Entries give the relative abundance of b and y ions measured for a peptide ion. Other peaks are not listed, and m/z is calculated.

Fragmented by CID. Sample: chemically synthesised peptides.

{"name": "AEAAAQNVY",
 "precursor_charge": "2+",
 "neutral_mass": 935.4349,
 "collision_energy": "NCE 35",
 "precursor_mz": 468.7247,
 "mass": [182.081, 201.087, 272.124, 281.150, 343.161, 395.193, 414.198, 523.251, 542.257, 594.288, 656.300, 665.325, 736.362, 755.368],
 "I": [90, 3, 6, 3, 7, 22, 15, 19, 34, 9, 10, 2, 3, 100],
 "annotation": ["y1", "b2", "b3", "y2", "b4", "y3", "b5", "y4", "b6", "y5", "b7", "y6", "y7", "b8"]}

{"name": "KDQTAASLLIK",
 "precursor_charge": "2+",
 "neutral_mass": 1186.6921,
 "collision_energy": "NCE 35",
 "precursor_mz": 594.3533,
 "mass": [244.129, 260.197, 287.202, 351.674, 358.239, 372.188, 373.281, 408.217, 464.759, 473.235, 486.365, 521.301, 530.306, 544.273, 573.397, 615.310, 644.434, 702.342, 715.471, 815.426, 816.519, 928.510, 944.578, 1041.594, 1059.604],
 "I": [7, 14, 1, 1, 1, 3, 7, 4, 4, 4, 7, 2, 1, 10, 13, 6, 24, 6, 26, 25, 38, 59, 38, 49, 100],
 "annotation": ["b2", "y2", "y5++", "b7++", "y7++", "b3", "y3", "b8++", "b9++", "b4", "y4", "b10++", "y10++", "b5", "y5", "b6", "y6", "b7", "y7", "b8", "y8", "b9", "y9", "b10", "y10"]}

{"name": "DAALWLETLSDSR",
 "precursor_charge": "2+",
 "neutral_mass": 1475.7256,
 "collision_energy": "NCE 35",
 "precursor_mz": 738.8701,
 "mass": [258.108, 262.151, 371.193, 377.178, 404.196, 464.210, 553.777, 557.272, 577.294, 610.320, 645.838, 670.356, 678.342, 681.357, 799.398, 807.384, 900.446, 920.468, 1013.530, 1100.562, 1106.548, 1215.589, 1219.632, 1290.669, 1302.621],
 "I": [19, 30, 24, 35, 1, 97, 3, 45, 29, 14, 10, 49, 47, 1, 30, 74, 24, 100, 46, 38, 89, 7, 12, 1, 3],
 "annotation": ["b3", "y2", "b4", "y3", "y7++", "y4", "y9++", "b5", "y5", "y10++", "y11++", "b6", "y6", "y12++", "b7", "y7", "b8", "y8", "b9", "b10", "y9", "b11", "y10", "y11", "b12"]}

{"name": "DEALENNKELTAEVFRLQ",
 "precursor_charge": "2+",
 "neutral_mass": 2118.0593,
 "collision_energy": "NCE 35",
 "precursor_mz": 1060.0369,
 "mass": [316.114, 416.262, 429.198, 522.236, 558.241, 563.330, 603.330, 629.302, 662.398, 667.377, 672.284, 724.399, 729.341, 778.876, 781.420, 786.326, 791.441, 845.942, 852.410, 862.478, 902.484, 914.421, 930.460, 938.002, 963.526, 987.002, 1002.523, 1043.464, 1076.610, 1156.548, 1205.652, 1257.596, 1328.633, 1333.747, 1447.790, 1457.675, 1556.744, 1561.833, 1690.876, 1703.812, 1803.960, 1859.913, 1874.997, 1972.997],
 "I": [6, 8, 6, 1, 5, 28, 2, 1, 43, 2, 5, 3, 4, 2, 17, 8, 35, 18, 2, 50, 25, 8, 60, 48, 84, 70, 100, 35, 71, 24, 80, 8, 7, 32, 17, 11, 8, 25, 13, 4, 1, 1, 1, 1],
 "annotation": ["b3", "y3", "b4", "b9++", "b5", "y4", "y10++", "b11++", "y5", "y11++", "b6", "y12++", "b13++", "b14++", "y13++", "b7", "y6", "y14++", "b15++", "y7", "y15++", "b8", "b16++", "y16++", "y8", "b17++", "y17++", "b9", "y9", "b10", "y10", "b11", "b12", "y11", "y12", "b13", "b14", "y13", "y14", "b15", "y15", "b16", "y16", "b17"]}